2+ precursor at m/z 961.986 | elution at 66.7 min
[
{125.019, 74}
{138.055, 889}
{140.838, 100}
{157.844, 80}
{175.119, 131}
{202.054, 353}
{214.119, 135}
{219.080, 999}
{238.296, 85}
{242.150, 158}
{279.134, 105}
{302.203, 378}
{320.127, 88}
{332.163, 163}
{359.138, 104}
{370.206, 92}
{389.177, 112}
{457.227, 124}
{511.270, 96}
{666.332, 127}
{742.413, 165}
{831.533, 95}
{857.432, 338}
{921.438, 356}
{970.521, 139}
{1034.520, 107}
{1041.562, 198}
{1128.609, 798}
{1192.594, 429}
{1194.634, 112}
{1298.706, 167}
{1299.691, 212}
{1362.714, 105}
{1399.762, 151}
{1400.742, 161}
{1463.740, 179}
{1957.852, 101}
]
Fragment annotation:
ion	m/z
y1 +R	175.119
y8	921.438
y9 +I	1034.520
y11 +SA	1192.594
y13 +GI	1362.714
y14 +T	1463.740
b2 +AM[Oxidation]	219.080
b3 +I	332.163
y10-CH4SO	1041.562
y13-CH4SO	1298.706
Likeliest peptide: AM[Oxidation]IQTGISAIDVM[Oxidation]NSIAR
Estimated confidence: 0.90
Modified residues: oxidation on M2 and oxidation on M13; Formula: C79H139N23O28S2; Calculated monoisotopic mass: 1921.9601 Da; Intensity explained: 35%; Cleavages seen: 8 of 17; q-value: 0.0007; Organism: Phaeodactylum tricornutum; Observed mass: 1921.957 Da; Residues the ladder does not order: A1-M2, G6-I7, S8-A9, D11-A17

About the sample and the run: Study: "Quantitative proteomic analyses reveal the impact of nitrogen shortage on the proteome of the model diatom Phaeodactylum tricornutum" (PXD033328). Sample: Phaeodactylum tricornutum. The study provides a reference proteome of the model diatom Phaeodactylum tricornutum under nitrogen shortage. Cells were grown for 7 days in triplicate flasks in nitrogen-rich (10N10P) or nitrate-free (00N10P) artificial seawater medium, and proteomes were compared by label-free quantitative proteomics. The sample: strain: Pt1 CCMP2561; material: cells; time: 7 days. Digestion enzyme: trypsin. Fragmentation: HCD; instrument: Q Exactive HF.